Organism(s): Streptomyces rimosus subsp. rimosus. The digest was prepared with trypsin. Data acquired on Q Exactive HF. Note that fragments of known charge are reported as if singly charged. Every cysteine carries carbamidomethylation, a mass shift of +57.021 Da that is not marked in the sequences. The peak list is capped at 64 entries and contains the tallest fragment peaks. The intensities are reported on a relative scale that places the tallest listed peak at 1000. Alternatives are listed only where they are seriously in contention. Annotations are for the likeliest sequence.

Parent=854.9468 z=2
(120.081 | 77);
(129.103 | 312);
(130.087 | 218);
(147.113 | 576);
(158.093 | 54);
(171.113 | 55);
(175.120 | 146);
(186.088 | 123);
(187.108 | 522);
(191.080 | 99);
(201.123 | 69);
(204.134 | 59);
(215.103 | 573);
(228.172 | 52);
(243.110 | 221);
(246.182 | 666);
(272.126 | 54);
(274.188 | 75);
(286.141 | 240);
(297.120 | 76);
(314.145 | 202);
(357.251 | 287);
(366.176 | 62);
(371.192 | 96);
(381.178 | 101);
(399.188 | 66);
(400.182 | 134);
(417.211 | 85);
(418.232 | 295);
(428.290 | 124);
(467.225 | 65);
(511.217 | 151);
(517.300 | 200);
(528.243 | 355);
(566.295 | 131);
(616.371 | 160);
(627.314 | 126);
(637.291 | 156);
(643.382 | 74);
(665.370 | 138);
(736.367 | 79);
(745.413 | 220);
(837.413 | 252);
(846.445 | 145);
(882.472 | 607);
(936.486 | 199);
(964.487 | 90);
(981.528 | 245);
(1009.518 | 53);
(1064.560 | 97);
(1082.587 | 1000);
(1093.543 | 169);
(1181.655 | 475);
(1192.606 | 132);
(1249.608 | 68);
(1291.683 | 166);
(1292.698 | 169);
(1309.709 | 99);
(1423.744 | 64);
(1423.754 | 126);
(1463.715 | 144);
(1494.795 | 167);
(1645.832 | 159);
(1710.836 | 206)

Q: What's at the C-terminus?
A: The residue is lysine (K).

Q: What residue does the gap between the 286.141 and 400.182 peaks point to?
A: The observed gap, 114.041, agrees with the residue mass of asparagine (N), 114.043.

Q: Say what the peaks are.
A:
y1-H2O 129.103
y1-NH3 130.087
y1 147.113
AN-CO internal 158.093
VA internal 171.113
AN internal 186.088
a2 187.108
VT internal 201.123
b2 215.103
y2-H2O 228.172
NQ internal 243.110
y2 246.182
VGD internal 272.126
b3 286.141
ANQ internal 314.145
VHE internal 366.176
VVGD internal 371.192
b4 400.182
y4 418.232
TVHE internal 467.225
b5-NH3 511.217
y5 517.300
b5 528.243
y6 616.371
b6 627.314
y7 745.413
precursor-NH3^2 846.445
y8 882.472
b9 964.487
y9 981.528
y10 1082.587
b10 1093.543
y11 1181.655
b11 1192.606
b12 1291.683
y12-NH3 1292.698
y12 1309.709
y13 1423.754
b14 1463.715
y14 1494.795

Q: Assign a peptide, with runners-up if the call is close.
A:
1) DVANQVTVHEVVGDVK | 99%

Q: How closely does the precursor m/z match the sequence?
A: From the calculated m/z, 854.9469, an error of -0.1 ppm follows.

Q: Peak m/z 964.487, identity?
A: The ion observed at m/z 964.487 is b9. It represents the first 9 residues (DVANQVTVH), charge 1+.

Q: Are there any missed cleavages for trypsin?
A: No site was missed.